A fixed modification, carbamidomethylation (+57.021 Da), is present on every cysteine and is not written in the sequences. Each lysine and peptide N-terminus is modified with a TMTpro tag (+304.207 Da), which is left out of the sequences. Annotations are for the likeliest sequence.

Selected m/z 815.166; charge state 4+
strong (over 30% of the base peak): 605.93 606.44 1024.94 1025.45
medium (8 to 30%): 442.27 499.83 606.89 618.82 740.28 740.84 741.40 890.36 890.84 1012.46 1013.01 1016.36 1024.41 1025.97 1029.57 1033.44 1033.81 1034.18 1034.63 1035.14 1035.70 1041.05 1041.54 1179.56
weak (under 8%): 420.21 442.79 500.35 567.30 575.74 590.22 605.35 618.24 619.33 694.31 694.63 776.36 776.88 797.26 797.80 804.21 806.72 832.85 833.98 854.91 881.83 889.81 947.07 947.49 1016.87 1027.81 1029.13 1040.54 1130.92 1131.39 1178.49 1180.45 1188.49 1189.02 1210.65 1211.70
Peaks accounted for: y2^2+ = 442.27, y3^2+ = 499.83, y5 = 1210.65, y5^2+ = 605.93, y13^2+ = 1012.46, y14^2+ = 1041.05, b1 = 420.21, b6 = 1041.54, b7 = 1178.49, b12^2+ = 832.85, b16^2+ = 1024.94, b10^2+ or y8^2+ = 740.28, y11^2+ or b13^2+ = 890.36, y5 13C = 1211.70
Best candidate: DVFTCNHGPFANNPGDPDDKK
Confidence in the match: confident, 99%
Chemical formula: C124[13C]21H220N32[15N]6O44S
Calculated mass: 3256.6393 Da
Matched intensity: 36%
Residues the ladder does not order: V2-N6, P9-N12, N13-D16, P17-D18

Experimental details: The sample comes from Streptomyces formicae. Recorded for this sample: material: whole-cell biomass; medium: SFM agar; time: 5 days growth. The sample was digested using trypsin. Spectra were acquired by CID fragmentation; the instrument was Orbitrap Eclipse. Expect fragment mass errors of up to 0.5 m/z.